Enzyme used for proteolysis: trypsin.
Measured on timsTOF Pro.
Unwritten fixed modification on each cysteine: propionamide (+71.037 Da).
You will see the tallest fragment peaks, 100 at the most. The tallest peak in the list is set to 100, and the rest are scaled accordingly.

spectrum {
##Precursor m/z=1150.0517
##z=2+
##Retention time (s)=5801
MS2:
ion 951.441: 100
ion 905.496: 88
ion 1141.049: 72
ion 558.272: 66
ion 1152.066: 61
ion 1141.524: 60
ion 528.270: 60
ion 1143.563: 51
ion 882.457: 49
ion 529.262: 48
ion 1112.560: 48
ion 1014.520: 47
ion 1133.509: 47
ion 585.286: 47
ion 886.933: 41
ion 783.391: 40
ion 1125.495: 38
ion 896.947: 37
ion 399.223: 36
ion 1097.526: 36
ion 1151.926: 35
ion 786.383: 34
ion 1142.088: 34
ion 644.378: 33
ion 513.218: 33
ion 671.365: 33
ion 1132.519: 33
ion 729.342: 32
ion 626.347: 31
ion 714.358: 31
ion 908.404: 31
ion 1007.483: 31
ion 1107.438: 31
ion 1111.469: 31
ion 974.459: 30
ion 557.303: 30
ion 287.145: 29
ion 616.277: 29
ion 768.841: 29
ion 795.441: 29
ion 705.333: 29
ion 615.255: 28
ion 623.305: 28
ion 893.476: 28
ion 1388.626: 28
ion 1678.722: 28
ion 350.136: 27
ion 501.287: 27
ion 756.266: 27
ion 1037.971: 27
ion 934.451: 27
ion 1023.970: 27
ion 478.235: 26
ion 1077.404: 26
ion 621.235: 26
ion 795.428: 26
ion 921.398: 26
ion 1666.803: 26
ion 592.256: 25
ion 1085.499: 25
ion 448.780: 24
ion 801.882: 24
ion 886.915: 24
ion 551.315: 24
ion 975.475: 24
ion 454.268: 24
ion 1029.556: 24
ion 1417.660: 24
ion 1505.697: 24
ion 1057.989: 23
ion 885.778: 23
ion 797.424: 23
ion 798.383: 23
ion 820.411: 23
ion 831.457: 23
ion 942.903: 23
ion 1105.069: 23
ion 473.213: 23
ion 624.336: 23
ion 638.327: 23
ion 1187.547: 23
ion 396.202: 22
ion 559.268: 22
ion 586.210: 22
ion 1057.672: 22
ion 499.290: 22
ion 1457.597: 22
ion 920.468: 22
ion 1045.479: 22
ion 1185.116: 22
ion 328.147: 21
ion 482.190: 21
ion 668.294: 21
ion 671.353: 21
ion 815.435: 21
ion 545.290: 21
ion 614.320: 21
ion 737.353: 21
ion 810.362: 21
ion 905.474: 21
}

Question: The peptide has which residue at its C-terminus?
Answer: S, serine.

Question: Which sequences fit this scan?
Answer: GVEIEGPLSTETNWDIAHMIS
Estimated confidence: 99%
Close rivals: -

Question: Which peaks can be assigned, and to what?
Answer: 558.27 -> y5; 671.35 -> y6; 786.38 -> y7; 1187.55 -> y10; 1417.66 -> y12; 1007.48 -> y18 2+; 399.22 -> b4; 528.27 -> b5; 585.29 -> b6; 795.43 -> b8; 882.46 -> b9; 1112.56 -> b11; 975.48 -> b18 2+; 1097.53 -> b20 2+; 1141.05 -> prec-H2O 2+; 1141.52 -> prec-NH3 2+

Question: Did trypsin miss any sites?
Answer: No missed cleavages.

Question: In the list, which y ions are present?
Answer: y5, y6, y7, y10, y12 and y18.